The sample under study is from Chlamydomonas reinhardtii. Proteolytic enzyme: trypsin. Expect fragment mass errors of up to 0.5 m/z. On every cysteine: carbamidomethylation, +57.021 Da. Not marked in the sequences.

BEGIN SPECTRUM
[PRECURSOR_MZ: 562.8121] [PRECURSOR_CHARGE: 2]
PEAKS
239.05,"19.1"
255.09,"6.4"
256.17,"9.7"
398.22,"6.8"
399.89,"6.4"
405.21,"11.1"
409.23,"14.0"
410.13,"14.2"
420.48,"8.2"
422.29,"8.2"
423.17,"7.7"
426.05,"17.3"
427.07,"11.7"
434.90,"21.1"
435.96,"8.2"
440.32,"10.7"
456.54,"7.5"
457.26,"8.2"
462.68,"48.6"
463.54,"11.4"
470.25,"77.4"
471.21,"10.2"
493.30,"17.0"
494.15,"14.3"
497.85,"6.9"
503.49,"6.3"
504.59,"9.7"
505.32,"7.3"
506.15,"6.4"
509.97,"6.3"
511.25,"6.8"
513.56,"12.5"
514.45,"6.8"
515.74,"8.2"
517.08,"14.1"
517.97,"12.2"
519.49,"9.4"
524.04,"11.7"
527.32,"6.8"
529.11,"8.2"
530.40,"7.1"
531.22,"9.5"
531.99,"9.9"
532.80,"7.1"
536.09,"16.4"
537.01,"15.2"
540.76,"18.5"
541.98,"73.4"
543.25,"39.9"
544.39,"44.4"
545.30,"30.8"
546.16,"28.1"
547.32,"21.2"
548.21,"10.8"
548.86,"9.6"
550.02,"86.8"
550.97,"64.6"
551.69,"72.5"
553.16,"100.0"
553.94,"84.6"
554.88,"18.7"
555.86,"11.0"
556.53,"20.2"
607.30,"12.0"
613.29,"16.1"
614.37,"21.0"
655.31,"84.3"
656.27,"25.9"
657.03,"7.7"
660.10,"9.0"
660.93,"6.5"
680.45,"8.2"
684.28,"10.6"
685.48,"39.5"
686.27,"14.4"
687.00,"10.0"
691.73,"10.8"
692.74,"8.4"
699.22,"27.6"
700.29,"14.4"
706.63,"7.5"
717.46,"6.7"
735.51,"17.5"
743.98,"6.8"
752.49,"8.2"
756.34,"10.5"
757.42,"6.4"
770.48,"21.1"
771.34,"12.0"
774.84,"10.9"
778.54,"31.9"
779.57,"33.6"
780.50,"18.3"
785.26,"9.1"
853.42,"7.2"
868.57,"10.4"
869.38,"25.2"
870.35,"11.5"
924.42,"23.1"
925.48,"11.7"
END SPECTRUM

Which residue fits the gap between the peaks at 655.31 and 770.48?
The distance between the peaks is 115.17, which fits the residue mass of aspartate (D), 115.03.

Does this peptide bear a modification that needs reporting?
No modification to report.

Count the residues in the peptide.
It contains 10 residues.

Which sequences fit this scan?
1) VRVDTQPGPR [99%]

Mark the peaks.
239.05 (b2-NH3) | 255.09 (y2-NH3) | 256.17 (b2) | 470.25 (b4) | 471.21 (b4 13C) | 655.31 (y6) | 656.27 (y6 13C) | 699.22 (b6) | 700.29 (b6 13C) | 770.48 (y7) | 771.34 (y7 13C) | 853.42 (b8) | 869.38 (y8) | 870.35 (y8 13C)

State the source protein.
Ribosomal protein L27 (CHLRE_01g053600v5, A0A2K3E880), residues 45 to 54.

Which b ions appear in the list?
b2, b4, b6 and b8.

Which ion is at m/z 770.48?
m/z 770.48 is identified as y7, representing the last 7 residues (DTQPGPR), charge 1+.

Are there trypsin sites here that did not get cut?
After R2; 1 in total.